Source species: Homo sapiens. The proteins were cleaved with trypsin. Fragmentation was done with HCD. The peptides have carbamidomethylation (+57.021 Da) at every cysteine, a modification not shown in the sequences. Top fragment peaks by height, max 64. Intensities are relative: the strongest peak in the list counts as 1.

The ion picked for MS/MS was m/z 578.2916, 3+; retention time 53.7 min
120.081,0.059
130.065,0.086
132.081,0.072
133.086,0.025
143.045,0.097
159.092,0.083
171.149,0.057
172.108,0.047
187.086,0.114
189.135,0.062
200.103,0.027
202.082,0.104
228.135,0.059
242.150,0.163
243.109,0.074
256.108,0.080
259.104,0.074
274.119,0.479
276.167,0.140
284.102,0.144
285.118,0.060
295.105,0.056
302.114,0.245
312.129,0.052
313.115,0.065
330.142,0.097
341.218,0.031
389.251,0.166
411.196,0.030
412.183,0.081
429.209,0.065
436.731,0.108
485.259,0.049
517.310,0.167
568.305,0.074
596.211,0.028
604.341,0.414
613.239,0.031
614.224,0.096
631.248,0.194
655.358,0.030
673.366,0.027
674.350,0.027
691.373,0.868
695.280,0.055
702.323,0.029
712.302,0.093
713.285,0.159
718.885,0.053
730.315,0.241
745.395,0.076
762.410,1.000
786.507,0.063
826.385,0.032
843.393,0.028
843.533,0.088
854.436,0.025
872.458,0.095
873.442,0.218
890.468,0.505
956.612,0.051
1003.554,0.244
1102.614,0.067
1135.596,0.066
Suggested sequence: DWSNGAVLQASSQLSR(me)
Certainty: 99%
Could also be: none
Formula: C73H117N23O26 | Precursor error: -0.6 ppm | Intensity explained: 80% | Backbone bonds with an ion: 11 of 15 | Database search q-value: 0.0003 | Protein match: Transcriptional repressor p66-alpha (GATAD2A, Q86YP4) | Precursor neutral mass: 1731.853 Da | Order taken from the database: D1-W2, S3-A6
Labelled peaks:
159.09 → W immonium
172.11 → y1-NH3
189.14 → y1
200.10 → int QA
202.08 → int SN
228.14 → int GAV
242.15 → int LQ
243.11 → int NGA
259.10 → int SNG
274.12 → a2
276.17 → y2
284.10 → b2-H2O
302.11 → b2
330.14 → int SNGA
341.22 → int VLQ
389.25 → y3
436.73 → y8-H2O 2+
517.31 → y4
604.34 → y5
613.24 → b6-H2O
614.22 → b6-NH3
631.25 → b6
673.37 → y6-H2O
674.35 → y6-NH3
691.37 → y6
702.32 → a7
712.30 → b7-H2O
713.29 → b7-NH3
730.32 → b7
762.41 → y7
843.39 → b8
872.46 → y8-H2O
873.44 → y8-NH3
890.47 → y8
1003.55 → y9
1102.61 → y10